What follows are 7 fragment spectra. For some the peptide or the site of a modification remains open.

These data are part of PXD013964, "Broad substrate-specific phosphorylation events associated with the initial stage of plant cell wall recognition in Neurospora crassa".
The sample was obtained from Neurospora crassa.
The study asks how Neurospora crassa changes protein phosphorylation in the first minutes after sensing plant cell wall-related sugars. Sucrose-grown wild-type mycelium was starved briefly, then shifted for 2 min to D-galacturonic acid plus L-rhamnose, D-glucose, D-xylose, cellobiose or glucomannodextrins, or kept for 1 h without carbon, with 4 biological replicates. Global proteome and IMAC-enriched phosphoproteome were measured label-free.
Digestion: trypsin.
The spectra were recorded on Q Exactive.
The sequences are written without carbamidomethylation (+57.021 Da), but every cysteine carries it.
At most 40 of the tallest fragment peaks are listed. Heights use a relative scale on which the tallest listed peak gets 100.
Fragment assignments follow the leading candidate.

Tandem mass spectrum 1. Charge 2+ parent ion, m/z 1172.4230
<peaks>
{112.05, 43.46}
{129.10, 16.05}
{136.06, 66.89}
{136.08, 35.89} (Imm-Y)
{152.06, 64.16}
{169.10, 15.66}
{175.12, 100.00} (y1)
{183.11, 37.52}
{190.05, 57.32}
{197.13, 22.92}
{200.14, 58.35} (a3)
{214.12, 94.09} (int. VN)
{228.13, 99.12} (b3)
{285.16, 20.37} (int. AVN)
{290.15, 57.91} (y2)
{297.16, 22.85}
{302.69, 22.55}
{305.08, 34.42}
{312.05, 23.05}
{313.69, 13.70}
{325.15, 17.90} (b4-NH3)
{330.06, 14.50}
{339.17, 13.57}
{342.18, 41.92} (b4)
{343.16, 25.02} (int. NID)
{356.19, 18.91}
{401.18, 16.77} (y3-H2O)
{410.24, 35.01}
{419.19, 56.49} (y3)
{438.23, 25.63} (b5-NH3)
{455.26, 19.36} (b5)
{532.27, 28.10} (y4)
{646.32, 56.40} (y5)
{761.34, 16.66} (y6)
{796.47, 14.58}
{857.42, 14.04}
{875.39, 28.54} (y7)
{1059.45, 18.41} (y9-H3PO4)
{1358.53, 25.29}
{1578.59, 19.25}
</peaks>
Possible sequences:
#1 GAVNIDGYDS[+79.9663]DS[+79.9663]DNDNLEDR [70%]
#2 GAVNIDGY[+79.9663]DSDS[+79.9663]DNDNLEDR [25%]
These differ only in where the modification sits.
Organism: Neurospora crassa

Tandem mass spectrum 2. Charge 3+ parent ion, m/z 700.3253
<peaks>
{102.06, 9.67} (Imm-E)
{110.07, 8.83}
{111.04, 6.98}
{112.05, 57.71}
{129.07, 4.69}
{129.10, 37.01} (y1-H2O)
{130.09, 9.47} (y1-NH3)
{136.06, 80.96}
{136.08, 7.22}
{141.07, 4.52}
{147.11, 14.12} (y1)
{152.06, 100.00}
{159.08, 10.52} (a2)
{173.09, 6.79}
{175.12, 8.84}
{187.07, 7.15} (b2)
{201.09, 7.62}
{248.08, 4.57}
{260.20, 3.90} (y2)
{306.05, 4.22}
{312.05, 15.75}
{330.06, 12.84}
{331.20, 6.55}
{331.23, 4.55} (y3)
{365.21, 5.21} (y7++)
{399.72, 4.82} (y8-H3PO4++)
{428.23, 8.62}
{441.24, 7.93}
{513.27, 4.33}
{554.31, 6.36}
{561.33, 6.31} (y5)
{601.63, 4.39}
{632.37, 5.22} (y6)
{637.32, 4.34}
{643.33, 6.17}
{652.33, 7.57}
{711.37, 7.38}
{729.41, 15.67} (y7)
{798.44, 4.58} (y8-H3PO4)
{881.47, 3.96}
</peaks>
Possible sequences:
#1 GEKKEEGAEGSTS[+79.9663]PATEALK [80%]

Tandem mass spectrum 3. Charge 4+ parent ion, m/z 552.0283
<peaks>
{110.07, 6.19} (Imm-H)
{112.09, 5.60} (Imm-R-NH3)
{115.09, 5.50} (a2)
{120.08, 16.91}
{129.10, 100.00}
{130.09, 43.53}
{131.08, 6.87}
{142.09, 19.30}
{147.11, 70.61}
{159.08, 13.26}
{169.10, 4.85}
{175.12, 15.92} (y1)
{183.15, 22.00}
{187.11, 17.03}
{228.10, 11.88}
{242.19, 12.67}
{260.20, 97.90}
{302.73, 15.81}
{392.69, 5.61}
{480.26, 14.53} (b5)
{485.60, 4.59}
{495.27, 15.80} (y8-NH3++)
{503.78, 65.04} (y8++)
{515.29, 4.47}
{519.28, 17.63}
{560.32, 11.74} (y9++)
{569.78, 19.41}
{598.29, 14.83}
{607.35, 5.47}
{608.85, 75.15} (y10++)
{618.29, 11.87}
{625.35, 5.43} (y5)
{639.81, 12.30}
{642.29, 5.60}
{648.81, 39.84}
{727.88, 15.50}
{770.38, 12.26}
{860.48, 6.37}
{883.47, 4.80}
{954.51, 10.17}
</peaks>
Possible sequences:
#1 AASHLSS[+79.9663]PSAPLPQRPQQPR [55%]
#2 AASHLSSPS[+79.9663]APLPQRPQQPR [20%]
#3 AASHLS[+79.9663]SPSAPLPQRPQQPR [15%]
These differ only in where the modification sits.
Organism: Neurospora crassa

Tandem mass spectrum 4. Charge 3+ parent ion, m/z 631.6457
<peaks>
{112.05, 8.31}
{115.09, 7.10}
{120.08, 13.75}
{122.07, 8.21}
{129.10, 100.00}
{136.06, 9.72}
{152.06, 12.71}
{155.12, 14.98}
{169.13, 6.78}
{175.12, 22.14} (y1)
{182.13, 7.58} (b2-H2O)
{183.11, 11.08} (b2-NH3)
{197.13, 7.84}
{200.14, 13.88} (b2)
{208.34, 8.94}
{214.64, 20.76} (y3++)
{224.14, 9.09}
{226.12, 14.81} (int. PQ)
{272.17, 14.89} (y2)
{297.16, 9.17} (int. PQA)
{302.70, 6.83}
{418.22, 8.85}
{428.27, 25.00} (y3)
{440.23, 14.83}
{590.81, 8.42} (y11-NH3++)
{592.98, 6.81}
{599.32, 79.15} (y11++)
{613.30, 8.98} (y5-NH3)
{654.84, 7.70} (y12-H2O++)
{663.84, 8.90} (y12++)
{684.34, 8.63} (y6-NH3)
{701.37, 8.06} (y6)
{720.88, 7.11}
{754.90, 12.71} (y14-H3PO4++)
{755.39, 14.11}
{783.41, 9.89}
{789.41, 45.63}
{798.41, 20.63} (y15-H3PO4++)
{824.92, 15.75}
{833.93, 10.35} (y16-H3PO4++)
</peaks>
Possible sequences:
#1 KASS[+79.9663]LEPQASLASDRPR [75%]
#2 KAS[+79.9663]SLEPQASLASDRPR [20%]
These differ only in where the modification sits.
Organism: Neurospora crassa

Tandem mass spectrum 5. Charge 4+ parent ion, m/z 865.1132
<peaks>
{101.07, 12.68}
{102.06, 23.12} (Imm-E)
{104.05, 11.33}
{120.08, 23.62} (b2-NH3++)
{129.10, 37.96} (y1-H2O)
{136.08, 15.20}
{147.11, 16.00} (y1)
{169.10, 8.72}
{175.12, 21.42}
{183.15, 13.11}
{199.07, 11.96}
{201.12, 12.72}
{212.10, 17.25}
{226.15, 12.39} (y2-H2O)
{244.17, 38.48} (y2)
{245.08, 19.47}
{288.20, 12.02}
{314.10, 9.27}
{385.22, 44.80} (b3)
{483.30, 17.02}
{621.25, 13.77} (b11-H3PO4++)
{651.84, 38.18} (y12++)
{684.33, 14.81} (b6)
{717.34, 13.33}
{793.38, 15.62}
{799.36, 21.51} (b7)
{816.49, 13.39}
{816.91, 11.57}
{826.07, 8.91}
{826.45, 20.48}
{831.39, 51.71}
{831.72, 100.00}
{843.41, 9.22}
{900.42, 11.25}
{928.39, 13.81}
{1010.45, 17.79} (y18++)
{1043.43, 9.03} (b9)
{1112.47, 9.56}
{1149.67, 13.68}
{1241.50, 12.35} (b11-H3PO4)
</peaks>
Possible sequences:
#1 RVEPSDDEDS[+79.9663]EVDEDENDPFADRNAVSTPK [90%]
Mods: phosphorylation on S10; Matched intensity: 41%; Organism: Neurospora crassa

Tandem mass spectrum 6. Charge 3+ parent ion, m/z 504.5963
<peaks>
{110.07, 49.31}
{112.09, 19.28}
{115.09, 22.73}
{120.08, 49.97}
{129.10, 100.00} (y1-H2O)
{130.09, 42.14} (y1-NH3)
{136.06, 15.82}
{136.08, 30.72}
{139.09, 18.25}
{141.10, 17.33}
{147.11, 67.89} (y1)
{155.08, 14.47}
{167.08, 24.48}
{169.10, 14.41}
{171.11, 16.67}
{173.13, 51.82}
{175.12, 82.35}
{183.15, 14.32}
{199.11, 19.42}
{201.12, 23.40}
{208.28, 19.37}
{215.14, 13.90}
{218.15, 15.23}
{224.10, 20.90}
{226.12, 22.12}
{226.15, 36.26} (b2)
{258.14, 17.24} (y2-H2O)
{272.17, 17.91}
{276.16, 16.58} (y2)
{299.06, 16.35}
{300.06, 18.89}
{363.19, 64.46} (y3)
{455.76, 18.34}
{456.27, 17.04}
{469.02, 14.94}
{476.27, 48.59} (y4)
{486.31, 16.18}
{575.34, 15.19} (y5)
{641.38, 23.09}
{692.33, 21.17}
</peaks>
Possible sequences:
#1 KPTITAAS[+79.9663]SVISEK [45%]
#2 KPT[+79.9663]ITAASSVISEK [20%]
#3 KPTIT[+79.9663]AASSVISEK [20%]
#4 KPTITAASS[+79.9663]VISEK [5%]
These differ only in where the modification sits.
Organism: Neurospora crassa

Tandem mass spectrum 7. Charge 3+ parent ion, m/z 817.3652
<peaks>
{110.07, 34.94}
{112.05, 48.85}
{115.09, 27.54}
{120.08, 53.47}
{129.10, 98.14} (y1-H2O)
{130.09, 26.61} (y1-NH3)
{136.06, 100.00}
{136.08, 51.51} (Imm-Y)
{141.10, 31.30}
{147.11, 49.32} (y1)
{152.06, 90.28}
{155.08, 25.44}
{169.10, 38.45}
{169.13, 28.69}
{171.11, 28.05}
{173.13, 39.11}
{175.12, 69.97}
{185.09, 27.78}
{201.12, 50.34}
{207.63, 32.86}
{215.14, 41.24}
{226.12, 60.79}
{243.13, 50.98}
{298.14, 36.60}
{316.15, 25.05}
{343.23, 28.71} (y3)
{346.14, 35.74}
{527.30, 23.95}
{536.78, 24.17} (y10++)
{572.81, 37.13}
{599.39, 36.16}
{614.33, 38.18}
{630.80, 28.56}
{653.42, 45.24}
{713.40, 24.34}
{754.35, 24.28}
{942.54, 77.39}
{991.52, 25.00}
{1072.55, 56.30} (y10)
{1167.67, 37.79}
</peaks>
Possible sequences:
#1 AGSGYAS[+79.9663]PVT[+79.9663]VDIPTEEVSSPVK [25%]
#2 AGS[+79.9663]GYAS[+79.9663]PVTVDIPTEEVSSPVK [15%]
#3 AGSGY[+79.9663]AS[+79.9663]PVTVDIPTEEVSSPVK [10%]
These differ only in where the modification sits.